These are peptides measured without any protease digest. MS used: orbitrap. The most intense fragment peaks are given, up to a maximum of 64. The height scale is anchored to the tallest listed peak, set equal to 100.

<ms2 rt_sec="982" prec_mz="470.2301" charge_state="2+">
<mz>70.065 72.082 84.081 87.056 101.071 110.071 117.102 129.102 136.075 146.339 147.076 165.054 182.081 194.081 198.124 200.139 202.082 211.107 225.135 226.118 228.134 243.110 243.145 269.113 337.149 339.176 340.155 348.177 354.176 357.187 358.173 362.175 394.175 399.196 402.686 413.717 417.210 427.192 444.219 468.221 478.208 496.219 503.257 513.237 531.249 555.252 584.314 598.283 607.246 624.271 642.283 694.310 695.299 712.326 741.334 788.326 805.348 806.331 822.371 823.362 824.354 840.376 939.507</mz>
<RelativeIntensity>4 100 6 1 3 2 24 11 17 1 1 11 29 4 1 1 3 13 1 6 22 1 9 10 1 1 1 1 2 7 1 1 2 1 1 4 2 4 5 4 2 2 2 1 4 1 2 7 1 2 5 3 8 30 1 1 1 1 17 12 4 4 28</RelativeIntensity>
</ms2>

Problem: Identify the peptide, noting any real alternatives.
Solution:
* VQNKNSSY (99%)

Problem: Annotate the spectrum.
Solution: immonium V = 72.082, immonium K-NH3 = 84.081, immonium N = 87.056, immonium Q = 101.071, immonium Y = 136.075, y1+ = 182.081, a2+ = 200.139, internal NS = 202.082, b2-NH3+ = 211.107, b2+ = 228.134, internal QN = 243.110, internal NK = 243.145, y2+ = 269.113, internal NKN = 357.187, internal KNSS = 417.210, internal NKNS = 444.219, b5+ = 584.314, y5+ = 598.283, y6-H2O+ = 694.310, y6-NH3+ = 695.299, y6+ = 712.326, y7-H2O+ = 822.371, y7-NH3+ = 823.362, y7+ = 840.376